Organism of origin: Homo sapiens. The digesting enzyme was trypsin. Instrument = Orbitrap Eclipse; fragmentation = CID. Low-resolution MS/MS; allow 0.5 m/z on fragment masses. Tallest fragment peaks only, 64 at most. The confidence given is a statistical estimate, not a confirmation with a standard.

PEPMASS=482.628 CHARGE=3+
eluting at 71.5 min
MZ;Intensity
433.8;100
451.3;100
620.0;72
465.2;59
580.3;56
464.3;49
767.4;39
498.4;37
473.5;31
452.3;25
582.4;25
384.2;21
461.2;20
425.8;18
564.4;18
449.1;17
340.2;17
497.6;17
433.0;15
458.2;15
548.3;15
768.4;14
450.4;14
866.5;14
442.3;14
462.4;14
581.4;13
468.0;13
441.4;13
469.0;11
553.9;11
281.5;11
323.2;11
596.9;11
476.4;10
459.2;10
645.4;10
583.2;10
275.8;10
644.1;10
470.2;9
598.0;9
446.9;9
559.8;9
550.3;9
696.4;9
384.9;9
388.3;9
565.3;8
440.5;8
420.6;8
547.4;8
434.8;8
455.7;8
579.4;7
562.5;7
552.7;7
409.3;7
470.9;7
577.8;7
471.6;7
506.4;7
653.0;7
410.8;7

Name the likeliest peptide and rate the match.
(tmtpro)-LMFAVEK(tmtpro) (very strong)

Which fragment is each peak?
{"b4++": 384.2, "b5++": 433.8, "y1+": 451.3, "y1+ 13C": 452.3, "b6++": 498.4, "y2+": 580.3, "y2+ 13C": 581.4, "b3+": 696.4, "b4+": 767.4, "b4+ 13C": 768.4, "b5+": 866.5}